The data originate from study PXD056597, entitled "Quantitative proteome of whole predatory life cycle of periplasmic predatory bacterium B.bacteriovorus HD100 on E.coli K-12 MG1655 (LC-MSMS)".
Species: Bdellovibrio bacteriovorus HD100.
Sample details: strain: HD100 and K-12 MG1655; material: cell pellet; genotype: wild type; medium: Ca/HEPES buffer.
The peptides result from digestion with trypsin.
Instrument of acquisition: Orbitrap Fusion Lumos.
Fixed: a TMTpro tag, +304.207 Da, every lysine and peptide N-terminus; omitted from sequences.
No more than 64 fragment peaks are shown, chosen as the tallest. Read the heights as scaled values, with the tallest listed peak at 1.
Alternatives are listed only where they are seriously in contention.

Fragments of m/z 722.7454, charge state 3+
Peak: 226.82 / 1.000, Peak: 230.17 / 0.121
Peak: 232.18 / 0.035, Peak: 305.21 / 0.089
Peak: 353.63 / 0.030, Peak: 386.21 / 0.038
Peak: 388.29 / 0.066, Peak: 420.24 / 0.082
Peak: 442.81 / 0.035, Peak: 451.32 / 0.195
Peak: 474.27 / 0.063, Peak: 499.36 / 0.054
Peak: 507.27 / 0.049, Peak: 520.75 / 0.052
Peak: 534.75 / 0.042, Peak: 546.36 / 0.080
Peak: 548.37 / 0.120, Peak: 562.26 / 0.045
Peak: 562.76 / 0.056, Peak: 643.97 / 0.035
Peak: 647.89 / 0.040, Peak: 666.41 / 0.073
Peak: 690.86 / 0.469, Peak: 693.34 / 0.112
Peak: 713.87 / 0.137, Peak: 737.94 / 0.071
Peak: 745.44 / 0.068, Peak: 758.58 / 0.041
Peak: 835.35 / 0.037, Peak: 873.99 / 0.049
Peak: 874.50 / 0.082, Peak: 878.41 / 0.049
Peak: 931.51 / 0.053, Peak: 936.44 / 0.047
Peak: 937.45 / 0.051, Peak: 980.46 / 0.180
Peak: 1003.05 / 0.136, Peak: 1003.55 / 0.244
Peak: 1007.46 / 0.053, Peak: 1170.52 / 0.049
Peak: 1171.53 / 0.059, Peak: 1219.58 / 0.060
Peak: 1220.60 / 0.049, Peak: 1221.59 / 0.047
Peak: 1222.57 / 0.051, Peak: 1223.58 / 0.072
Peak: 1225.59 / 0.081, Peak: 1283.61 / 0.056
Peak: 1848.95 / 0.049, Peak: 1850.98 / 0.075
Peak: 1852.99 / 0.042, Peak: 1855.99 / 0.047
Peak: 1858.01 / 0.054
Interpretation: DSADANEYLKK (probable, 90%)
Modified residues: only the fixed ones
Explained intensity: 15%
Bond coverage: 8 of 10
Protein match: Tail-specific protease (prc, Q6MP94)
Position in protein: 149-159
Residues the ladder does not order: A3-D4, A5-N6
Identified fragments:
451.32 y1+
873.99 y10++
420.24 b1+
507.27 b2+
693.34 b4+
878.41 b6+
1007.46 b7+
1170.52 b8+
1283.61 b9+
305.21 cleaved tag